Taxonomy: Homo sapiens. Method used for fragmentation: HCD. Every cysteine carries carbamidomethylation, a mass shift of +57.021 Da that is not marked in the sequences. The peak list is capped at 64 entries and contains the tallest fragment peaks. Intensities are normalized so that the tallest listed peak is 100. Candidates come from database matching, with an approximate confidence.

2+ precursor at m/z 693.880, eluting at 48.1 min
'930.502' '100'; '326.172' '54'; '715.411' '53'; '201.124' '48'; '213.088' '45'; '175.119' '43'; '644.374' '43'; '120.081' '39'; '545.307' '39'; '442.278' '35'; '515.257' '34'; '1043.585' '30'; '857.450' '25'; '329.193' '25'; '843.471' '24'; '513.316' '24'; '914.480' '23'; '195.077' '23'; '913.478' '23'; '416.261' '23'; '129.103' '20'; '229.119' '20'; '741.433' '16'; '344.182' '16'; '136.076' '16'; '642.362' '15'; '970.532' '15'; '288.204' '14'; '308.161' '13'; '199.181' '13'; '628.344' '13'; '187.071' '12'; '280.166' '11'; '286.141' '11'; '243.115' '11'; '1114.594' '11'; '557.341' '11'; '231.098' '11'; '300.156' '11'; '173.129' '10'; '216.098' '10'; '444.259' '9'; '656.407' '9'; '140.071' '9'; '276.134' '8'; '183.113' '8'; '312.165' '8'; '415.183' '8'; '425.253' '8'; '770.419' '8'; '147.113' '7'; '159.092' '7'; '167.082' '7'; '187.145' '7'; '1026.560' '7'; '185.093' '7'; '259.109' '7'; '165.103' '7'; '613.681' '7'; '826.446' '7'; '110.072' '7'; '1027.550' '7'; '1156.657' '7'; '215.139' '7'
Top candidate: ETLLSQAVEQLR, 90%
Modifications: none; Chemical formula: C59H103N17O21; Monoisotopic mass: 1385.7514 Da; Bonds covered: 10 of 11; From protein: Pleckstrin homology domain-containing family O member 2 (PLEKHO2, Q8TD55); Position in protein: 441-452; Taxon: Homo sapiens; Residues whose order the peaks leave open: E1-T2
Matched peaks: 175.12 -> y1, 288.20 -> y2, 416.26 -> y3, 545.31 -> y4, 644.37 -> y5, 715.41 -> y6, 843.47 -> y7, 930.50 -> y8, 1043.59 -> y9, 231.10 -> b2, 344.18 -> b3, 826.45 -> y7-NH3, 913.48 -> y8-NH3, 1026.56 -> y9-NH3, 213.09 -> b2-H2O, 326.17 -> b3-H2O, 173.13 -> int(LS-CO), 183.11 -> int(LS-H2O), 187.15 -> int(TL-CO), 201.12 -> int(LS), 215.14 -> int(TL), 216.10 -> int(SQ), 229.12 -> int(VE), 300.16 -> int(AVE), 914.48 -> y8-NH3 isotope